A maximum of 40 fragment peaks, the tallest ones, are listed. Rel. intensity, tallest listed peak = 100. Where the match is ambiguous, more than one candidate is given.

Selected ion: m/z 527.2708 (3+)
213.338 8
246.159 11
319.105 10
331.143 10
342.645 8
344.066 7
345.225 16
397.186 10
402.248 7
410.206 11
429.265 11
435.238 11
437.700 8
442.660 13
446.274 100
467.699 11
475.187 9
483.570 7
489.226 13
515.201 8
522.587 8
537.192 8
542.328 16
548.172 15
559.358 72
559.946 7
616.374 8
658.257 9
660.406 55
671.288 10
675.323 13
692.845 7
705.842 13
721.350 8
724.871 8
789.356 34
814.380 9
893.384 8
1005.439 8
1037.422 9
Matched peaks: 246.159 -> y2, 345.225 -> y3, 446.274 -> y4, 559.358 -> y5, 660.406 -> y6, 675.323 -> b6, 789.356 -> b7, 542.328 -> y5-NH3
Rank 1: IKGC[+57.0215]TDNMTLTVAR [0.99]
Modifications: carbamidomethylation on C4; Formula: C64H114N20O22S2; Monoisotopic mass: 1578.7858 Da; Precursor mass error: +3.0 ppm; Matched intensity: 52%; Bonds covered: 7 of 13; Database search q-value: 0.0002; Neutral mass: 1578.791 Da

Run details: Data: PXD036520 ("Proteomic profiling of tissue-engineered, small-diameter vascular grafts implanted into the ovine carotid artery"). The sample was obtained from Ovis aries. Digestion: trypsin. Instrument | timsTOF Pro.